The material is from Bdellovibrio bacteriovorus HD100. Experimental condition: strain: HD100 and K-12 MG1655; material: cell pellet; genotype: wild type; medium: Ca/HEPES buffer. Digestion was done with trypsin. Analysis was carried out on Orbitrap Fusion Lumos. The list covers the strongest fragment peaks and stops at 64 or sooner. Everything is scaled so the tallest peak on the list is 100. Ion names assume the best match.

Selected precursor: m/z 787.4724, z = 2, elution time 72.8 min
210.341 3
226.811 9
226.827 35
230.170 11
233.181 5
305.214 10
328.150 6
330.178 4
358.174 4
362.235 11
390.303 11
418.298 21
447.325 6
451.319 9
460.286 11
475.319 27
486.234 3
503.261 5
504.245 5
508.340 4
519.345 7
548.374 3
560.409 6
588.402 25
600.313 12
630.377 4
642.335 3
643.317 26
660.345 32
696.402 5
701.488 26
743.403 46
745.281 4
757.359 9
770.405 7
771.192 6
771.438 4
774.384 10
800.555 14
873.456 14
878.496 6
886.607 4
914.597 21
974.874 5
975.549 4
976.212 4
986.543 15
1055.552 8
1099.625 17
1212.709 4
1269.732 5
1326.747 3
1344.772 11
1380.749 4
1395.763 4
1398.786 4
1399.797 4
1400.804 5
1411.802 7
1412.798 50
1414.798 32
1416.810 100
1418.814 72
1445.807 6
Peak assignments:
mz,ion
660.345,y6
774.384,y7
873.456,y8
986.543,y9
1099.625,y10
1212.709,y11
362.235,b1
475.319,b2
588.402,b3
701.488,b4
800.555,b5
914.597,b6
643.317,y6-NH3
757.359,y7-NH3
447.325,a2
560.409,a3
886.607,a6
358.174,int PPY
486.234,int PPYGA
305.214,tag ion
Leading candidate: (+304.21)-GLIIVNPPYGAR (99%)
Mods: a TMTpro tag on the N-terminus | Chemical formula: C67[13C]7H121N17[15N]2O18 | Calculated mass: 1572.9313 Da | Intensity explained: 33% | Bonds covered: 6 of 11 | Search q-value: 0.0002 | Source protein: Putative N6-adenine-specific DNA methylase (Bd0946, Q6MPB2) | Protein positions: 298-309 | Taxon: Bdellovibrio bacteriovorus | Order taken from the database: P7-R12